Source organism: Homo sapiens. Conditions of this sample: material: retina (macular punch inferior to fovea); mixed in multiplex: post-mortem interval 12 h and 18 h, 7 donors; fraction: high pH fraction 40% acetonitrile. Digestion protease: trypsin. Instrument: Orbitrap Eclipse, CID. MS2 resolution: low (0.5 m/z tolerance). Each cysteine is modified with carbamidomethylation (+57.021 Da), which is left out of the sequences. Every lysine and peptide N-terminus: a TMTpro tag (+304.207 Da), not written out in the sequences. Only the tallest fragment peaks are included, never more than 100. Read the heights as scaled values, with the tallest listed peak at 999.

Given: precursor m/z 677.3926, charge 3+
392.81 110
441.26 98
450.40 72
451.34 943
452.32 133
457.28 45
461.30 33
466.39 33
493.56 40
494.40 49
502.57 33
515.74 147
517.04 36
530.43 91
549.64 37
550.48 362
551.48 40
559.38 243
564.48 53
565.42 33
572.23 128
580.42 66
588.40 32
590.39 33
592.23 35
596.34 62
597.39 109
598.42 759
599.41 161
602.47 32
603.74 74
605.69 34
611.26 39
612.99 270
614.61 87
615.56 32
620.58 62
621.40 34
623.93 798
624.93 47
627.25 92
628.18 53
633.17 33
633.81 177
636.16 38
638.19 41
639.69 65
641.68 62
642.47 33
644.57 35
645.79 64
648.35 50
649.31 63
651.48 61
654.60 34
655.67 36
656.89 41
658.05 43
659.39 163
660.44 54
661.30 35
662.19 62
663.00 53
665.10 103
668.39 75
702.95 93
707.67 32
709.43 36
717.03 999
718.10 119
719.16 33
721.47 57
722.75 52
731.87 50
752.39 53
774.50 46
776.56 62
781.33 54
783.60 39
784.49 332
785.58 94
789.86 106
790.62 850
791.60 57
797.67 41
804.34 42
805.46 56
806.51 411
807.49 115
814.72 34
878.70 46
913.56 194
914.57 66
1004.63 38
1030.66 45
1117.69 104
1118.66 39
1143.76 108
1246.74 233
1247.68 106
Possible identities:
* FGSPLPTIEWFK (0.99)
Modified residues: only the fixed ones
Molecular formula: C87[13C]14H150N16[15N]4O23
Mass error: +1.3 ppm
Share of listed intensity explained: 63%
Order not shown by the fragments: G2-S3, P4-L5, P6-T7
Annotation: 392.81 is y3^2+, 451.34 is y1, 550.48 is b8-H2O^2+, 559.38 is b8^2+, 580.42 is y2-H2O, 596.34 is b3, 598.42 is y2, 599.41 is y2 M+1, 612.99 is y7^2+, 623.93 is b9^2+, 717.03 is b10^2+, 784.49 is y3, 785.58 is y3 M+1, 789.86 is y11^2+, 790.62 is b11^2+, 806.51 is b5, 807.49 is b5 M+1, 913.56 is y4, 914.57 is y4 M+1, 1004.63 is b7, 1117.69 is b8, 1118.66 is b8 M+1, 1246.74 is b9, 1247.68 is b9 M+1